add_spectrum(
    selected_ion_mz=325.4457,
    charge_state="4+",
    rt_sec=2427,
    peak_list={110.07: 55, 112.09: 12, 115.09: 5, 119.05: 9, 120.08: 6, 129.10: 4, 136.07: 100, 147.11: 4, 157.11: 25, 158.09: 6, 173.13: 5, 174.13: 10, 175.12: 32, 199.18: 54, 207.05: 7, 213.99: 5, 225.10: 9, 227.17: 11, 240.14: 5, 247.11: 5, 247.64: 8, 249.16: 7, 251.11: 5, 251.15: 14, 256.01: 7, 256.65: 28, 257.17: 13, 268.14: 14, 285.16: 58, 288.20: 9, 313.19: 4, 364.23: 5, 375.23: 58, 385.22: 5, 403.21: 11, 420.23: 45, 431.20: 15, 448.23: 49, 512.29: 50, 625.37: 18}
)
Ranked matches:
#1 RQYLLLHSLR	99%
Mods: none
Calculated mass: 1297.7619 Da
Precursor error: -6.3 ppm
Protein match: Cullin-associated NEDD8-dissociated protein 2 (CAND2, O75155)
Taxon: Homo sapiens
Measured neutral mass: 1297.754 Da
Assignments:
m/z 110.07: H immonium
m/z 112.09: R-NH3 immonium
m/z 136.07: Y immonium
m/z 157.11: y1-H2O
m/z 158.09: y1-NH3
m/z 175.12: y1
m/z 199.18: internal LL-CO
m/z 225.10: internal HS
m/z 227.17: internal LL
m/z 247.64: y4-H2O 2+
m/z 251.15: internal LH
m/z 256.65: y4 2+
m/z 257.17: a2
m/z 268.14: b2-NH3
m/z 285.16: b2
m/z 288.20: y2
m/z 313.19: y5 2+
m/z 364.23: internal LLH
m/z 375.23: y3
m/z 420.23: a3
m/z 431.20: b3-NH3
m/z 448.23: b3
m/z 512.29: y4
m/z 625.37: y5

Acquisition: Species: Homo sapiens. The sample was digested using trypsin. Note that fragmentation was by HCD.